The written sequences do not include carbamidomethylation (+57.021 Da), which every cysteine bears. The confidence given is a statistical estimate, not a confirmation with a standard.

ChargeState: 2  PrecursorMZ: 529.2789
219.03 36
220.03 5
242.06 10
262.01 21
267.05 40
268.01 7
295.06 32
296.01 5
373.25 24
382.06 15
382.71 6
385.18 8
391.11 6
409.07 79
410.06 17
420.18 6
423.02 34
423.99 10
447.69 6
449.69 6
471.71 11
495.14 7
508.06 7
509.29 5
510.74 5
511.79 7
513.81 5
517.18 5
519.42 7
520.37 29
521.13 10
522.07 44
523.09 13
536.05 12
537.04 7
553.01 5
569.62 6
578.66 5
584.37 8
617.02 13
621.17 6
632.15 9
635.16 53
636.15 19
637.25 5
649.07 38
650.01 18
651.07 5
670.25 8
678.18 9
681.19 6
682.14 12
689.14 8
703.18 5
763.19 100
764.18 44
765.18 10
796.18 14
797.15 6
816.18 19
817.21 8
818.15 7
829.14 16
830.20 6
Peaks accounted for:
mz,ion
262.01,y2 +SR
409.07,y3 +F
522.07,y4 +L
635.16,y5 +L
763.19,y6 +Q
382.06,y6++
295.06,b2 +YM
423.02,b3 +Q
536.05,b4 +L
649.07,b5 +L
796.18,b6 +F
391.11,y3-H2O
632.15,b5-NH3
267.05,a2
508.06,a4
621.17,a5
520.37,precursor-H2O++
410.06,y3 13C
423.99,b3 13C
523.09,y4 13C
636.15,y5 13C
650.01,b5 13C
764.18,y6 13C
797.15,b6 13C
Sequence: YMQLLFSR
Confidence: very high, 99%
Modified residues: none
Theoretical neutral mass: 1056.5426 Da
Precursor error: +0.6 ppm
Share of listed intensity explained: 65%
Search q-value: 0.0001
Measured neutral mass: 1056.543 Da

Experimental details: The peptides result from digestion with trypsin. Ion dissociation was performed by CID. Expect fragment mass errors of up to 0.5 m/z.